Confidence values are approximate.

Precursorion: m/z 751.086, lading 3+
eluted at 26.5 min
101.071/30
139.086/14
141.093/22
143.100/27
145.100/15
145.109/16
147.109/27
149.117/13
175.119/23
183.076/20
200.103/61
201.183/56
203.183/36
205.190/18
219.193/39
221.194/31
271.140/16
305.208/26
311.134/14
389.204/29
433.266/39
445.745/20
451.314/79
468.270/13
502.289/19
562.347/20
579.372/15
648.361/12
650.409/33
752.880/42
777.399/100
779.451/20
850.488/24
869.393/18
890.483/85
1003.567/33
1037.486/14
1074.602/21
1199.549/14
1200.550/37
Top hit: [+304.2054]-QSQEIIAQAQAEAQK[+304.2054]
Confidence: secure, 99%
Mods: an iTRAQ 8-plex tag on the N-terminus and an iTRAQ 8-plex tag on K15; Cleavages seen: 11 of 14; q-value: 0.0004; Protein's organism: Microcystis aeruginosa; Order not fixed by the main ion series: S2-Q3, Q8-Q10
Peak assignments: {"b4": 777.399, "b5": 890.483, "y1": 451.314, "int. AQ": 200.103, "b1": 433.266, "y3": 650.409, "b6": 1003.567, "imm. Q": 101.071, "intact tag": 305.208, "y5": 850.488, "b7": 1074.602, "y4": 779.451, "y2-NH3": 562.347, "b2-H2O": 502.289, "int. AQA": 271.140, "y2": 579.372, "b3": 648.361}

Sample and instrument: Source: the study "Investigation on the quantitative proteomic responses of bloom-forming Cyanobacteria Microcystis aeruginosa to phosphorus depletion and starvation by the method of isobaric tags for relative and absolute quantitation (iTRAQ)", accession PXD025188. The sample was sourced from Microcystis aeruginosa. Enzymatic digestion was performed using trypsin. Acquisition: HCD on Q Exactive HF.